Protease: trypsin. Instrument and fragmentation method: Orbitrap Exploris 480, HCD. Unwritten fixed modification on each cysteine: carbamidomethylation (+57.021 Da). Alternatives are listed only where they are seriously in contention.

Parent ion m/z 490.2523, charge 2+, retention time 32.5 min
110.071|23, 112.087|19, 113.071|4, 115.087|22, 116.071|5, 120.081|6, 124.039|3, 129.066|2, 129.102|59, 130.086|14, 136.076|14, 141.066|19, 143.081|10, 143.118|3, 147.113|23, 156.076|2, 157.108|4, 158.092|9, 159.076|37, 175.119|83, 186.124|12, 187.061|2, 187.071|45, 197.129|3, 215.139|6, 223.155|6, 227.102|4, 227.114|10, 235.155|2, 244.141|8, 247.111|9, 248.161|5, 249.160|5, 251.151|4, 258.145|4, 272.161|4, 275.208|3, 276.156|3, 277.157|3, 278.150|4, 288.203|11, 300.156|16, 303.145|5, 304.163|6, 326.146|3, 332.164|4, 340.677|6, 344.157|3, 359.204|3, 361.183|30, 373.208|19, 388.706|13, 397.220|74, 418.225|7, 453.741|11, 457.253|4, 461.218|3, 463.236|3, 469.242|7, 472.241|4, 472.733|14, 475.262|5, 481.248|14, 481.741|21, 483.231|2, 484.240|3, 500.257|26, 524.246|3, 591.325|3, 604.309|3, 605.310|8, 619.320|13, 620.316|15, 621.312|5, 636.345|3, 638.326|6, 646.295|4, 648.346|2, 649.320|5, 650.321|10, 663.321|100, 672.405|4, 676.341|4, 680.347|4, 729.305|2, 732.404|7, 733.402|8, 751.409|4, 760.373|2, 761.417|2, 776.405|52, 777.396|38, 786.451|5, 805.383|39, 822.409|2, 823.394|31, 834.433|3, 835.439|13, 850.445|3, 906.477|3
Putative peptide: GEIYRGER
ID confidence: 90%
Modified residues: none | Molecular formula: C41H66N14O14 | Calculated mass: 978.4883 Da | Explained intensity: 53% | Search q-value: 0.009 | Measured neutral mass: 978.490 Da | Stretches of unproven order: G1-E2, Y4-R5
Identified fragments: y1 (175.12) | y2 (304.16) | y3 (361.18) | y5 (680.35) | y5²⁺ (340.68) | y6²⁺ (397.22) | b2 (187.07) | b3 (300.16) | b5 (619.32) | b6 (676.34) | b7 (805.38) | y1-H2O (157.11) | y1-NH3 (158.09) | y3-NH3 (344.16) | y4-NH3 (500.26) | y5-NH3 (663.32) | y5-NH3²⁺ (332.16) | y6-NH3 (776.41) | y6-NH3²⁺ (388.71) | a2 (159.08) | a3 (272.16) | a5 (591.33) | a6 (648.35) | precursor-H2O²⁺ (481.25) | precursor-NH3²⁺ (481.74) | int. IY-CO (249.16) | int. IY (277.16) | immonium R-NH3 (112.09) | immonium Y (136.08)